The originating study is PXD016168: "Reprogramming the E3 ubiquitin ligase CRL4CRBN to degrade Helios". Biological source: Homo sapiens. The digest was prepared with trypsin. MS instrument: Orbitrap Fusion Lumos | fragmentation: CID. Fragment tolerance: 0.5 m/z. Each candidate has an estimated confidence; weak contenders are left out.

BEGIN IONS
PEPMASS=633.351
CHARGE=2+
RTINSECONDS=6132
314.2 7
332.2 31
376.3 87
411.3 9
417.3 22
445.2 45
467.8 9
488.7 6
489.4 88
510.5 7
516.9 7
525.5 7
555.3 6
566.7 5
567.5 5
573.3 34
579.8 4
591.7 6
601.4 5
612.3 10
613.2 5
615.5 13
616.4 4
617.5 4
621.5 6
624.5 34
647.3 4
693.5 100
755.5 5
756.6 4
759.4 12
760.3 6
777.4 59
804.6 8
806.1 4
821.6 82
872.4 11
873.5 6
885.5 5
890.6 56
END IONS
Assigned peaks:
376.3: y1
489.4: y2
693.5: y4
821.6: y5
411.3: y5 2+
467.8: y6 2+
525.5: y7 2+
332.2: b3
445.2: b4
573.3: b5
777.4: b7
890.6: b8
804.6: y5-NH3
314.2: b3-H2O
555.3: b5-H2O
612.3: b6-H2O
759.4: b7-H2O
872.4: b8-H2O
417.3: a4
624.5: precursor-H2O 2+
613.2: b6-H2O 13C
Proposed peptides:
1) DTDIQGFLK(tmt) (confidence 0.99)
Calculated monoisotopic mass: 1264.6866 Da
Share of listed intensity explained: 87%
Backbone bonds with an ion: 6 of 8
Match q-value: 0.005
Protein match: Nuclear pore complex protein Nup93 (NUP93, Q8N1F7)
Residues: 95-103
Species: Homo sapiens
Neutral mass: 1264.687 Da